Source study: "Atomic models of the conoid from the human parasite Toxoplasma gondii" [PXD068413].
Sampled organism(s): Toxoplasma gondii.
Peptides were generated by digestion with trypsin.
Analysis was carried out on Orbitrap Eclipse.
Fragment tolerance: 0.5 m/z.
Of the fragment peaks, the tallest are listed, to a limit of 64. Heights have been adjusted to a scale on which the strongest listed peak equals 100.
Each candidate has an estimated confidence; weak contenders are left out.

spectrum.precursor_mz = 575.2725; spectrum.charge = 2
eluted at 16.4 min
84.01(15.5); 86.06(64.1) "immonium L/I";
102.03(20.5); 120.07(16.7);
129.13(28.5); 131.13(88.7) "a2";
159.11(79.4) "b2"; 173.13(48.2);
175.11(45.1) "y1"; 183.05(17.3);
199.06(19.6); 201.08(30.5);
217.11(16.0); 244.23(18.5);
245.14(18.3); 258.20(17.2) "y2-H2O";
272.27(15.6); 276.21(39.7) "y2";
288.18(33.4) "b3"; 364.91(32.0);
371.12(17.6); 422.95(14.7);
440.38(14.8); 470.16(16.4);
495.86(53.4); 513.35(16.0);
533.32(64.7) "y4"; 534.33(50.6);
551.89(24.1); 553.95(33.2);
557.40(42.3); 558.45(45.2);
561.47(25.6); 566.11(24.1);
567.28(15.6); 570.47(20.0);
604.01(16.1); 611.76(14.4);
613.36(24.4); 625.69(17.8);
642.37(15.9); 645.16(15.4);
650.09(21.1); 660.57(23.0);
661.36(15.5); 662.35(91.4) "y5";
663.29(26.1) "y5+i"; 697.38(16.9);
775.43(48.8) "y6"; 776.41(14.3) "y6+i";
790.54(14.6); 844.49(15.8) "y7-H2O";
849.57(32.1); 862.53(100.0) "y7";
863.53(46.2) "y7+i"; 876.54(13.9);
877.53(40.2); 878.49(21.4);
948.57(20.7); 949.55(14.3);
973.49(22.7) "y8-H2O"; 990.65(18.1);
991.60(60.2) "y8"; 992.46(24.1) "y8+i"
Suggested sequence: SAESLEQETR (99%)
Modified residues: none
Precursor error: -0.4 ppm
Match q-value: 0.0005
Protein: NADPH--hemoprotein reductase (TGME49_219630, S8G8K4)
Protein positions: 321-330
Species: Toxoplasma gondii